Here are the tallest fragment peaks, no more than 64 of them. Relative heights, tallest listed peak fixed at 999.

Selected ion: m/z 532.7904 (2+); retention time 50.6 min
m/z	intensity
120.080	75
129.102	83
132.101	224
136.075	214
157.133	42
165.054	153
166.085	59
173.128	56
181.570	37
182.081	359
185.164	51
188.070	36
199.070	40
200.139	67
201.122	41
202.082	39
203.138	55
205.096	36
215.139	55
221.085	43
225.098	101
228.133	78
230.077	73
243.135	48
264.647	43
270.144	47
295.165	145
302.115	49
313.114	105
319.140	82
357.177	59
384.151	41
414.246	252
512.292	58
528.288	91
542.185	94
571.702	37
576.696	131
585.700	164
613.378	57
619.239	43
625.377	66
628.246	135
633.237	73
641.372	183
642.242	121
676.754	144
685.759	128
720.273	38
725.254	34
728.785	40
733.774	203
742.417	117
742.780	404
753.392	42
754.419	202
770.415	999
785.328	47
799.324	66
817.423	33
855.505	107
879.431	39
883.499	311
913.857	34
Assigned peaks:
Imm-Y	136.075
y1	182.081
b4++	264.647
y2	295.165
int NIE	357.177
b3	414.246
b4	528.288
a5	613.378
b5	641.372
a6	742.417
b6-NH3	753.392
b6	770.415
a7	855.505
b7	883.499
Putative peptide: ERKNIEIY [very high]
Modifications: none | Monoisotopic mass: 1063.5662 Da | Mass error: +0.0 ppm | Matched intensity: 42% | Bond coverage: 5 of 7 | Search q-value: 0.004 | Source protein: Bridge-like lipid transfer protein family member 2 (BLTP2, Q14667) | Protein positions: 939-946 | Protein's organism: Homo sapiens | Measured neutral mass: 1063.566 Da

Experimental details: The sample was prepared from Homo sapiens. The proteins had been digested by chymotrypsin. The mass spectrometer used was Orbitrap Eclipse, with HCD as the fragmentation method.